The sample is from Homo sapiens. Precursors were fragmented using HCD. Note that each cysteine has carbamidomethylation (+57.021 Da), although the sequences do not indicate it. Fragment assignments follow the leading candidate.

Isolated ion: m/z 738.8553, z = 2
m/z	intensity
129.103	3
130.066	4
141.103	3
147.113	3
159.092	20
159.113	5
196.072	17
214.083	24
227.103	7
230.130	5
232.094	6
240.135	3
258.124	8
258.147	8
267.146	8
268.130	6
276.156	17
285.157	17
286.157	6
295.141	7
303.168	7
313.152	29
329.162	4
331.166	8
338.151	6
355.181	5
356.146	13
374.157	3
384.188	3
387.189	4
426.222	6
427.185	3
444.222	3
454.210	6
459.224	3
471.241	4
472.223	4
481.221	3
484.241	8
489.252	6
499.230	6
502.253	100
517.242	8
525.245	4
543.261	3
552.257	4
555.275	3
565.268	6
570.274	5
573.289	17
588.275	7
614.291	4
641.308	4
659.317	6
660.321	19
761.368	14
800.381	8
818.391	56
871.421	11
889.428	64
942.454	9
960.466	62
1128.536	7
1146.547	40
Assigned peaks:
129.103  y1-H2O
147.113  y1
159.092  immonium W
214.083  b3-H2O
227.103  PE internal
230.130  WA-CO internal
232.094  b3
258.124  WA internal
258.147  y2-H2O
276.156  y2
286.157  VW internal
303.168  a4
313.152  b4-H2O
329.162  WAA internal
331.166  b4
356.146  PEE internal
387.189  y3-H2O
427.185  APEE internal
444.222  SVWA internal
472.223  y10-NH3 2+
484.241  y4-H2O
499.230  b5-H2O
502.253  y4
517.242  b5
555.275  y5-H2O
565.268  y11-NH3 2+
570.274  b6-H2O
573.289  y5
588.275  b6
641.308  b7-H2O
659.317  b7
660.321  y6
761.368  y7
800.381  y8-H2O
818.391  y8
871.421  y9-H2O
889.428  y9
942.454  y10-H2O
960.466  y10
1128.536  y11-H2O
1146.547  y11
Call: GSSVWAAGTSAPEEK
Conf.: very high
Close rivals: none found
PTMs: none
Molecular formula: C63H97N17O24
Matched intensity: 83%
From protein: Serine/threonine-protein phosphatase 6 regulatory subunit 2 (PPP6R2, O75170)
Protein's organism: Homo sapiens
Observed mass: 1475.696 Da